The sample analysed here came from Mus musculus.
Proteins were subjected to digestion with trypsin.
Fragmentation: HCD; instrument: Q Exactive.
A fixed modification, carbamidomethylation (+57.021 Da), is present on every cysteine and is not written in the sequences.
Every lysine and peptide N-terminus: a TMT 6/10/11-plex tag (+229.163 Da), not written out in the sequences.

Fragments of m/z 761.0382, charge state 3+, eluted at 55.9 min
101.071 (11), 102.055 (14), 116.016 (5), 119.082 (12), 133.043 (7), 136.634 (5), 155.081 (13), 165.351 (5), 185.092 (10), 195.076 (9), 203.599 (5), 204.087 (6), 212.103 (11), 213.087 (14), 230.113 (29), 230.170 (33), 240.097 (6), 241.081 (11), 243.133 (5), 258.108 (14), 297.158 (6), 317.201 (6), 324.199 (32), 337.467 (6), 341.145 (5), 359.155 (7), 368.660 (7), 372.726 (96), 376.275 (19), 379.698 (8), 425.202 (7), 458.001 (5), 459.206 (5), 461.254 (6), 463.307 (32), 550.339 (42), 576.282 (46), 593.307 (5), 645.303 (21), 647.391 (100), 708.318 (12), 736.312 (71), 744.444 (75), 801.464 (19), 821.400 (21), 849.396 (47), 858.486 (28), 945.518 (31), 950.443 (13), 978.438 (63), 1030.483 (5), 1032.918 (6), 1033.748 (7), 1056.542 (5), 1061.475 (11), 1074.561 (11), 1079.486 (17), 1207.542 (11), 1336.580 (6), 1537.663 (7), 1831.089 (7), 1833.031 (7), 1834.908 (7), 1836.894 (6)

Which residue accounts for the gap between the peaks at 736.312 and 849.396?
For a gap of 113.084, the match is leucine or isoleucine (L/I), with residue mass 113.084.

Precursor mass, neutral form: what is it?
Take the m/z, subtract 1.00728, multiply what remains by 3, and you get 2280.093 Da.

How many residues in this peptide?
The peptide has 18 residues.

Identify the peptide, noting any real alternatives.
SGSDCLETQESGGPPSSK, 0.99

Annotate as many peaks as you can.
647.391 y4, 372.726 y5^2, 744.444 y5, 736.312 b5, 978.438 b7, 849.396 b6, 576.282 b4, 550.339 y3, 230.170 tag ion, 324.199 y4^2, 463.307 y2, 945.518 y8, 230.113 internal-TQ, 858.486 y7, 821.400 a6, 376.275 y1, 801.464 y6, 1079.486 b8, 102.055 imm E, 258.108 internal-QE, 950.443 a7, 155.081 internal-GP, 708.318 a5, 1061.475 b8-H2O, 1074.561 y9, 1207.542 b9, 212.103 internal-GGP, 101.071 imm Q, 185.092 internal-PS, 359.155 internal-ETQ, 133.043 imm C(cam), 1537.663 b13, 1336.580 b10, 461.254 b3, 317.201 b1, 240.097 internal-QE-H2O, 243.133 internal-LE, 341.145 internal-ETQ-H2O, 1056.542 y9-H2O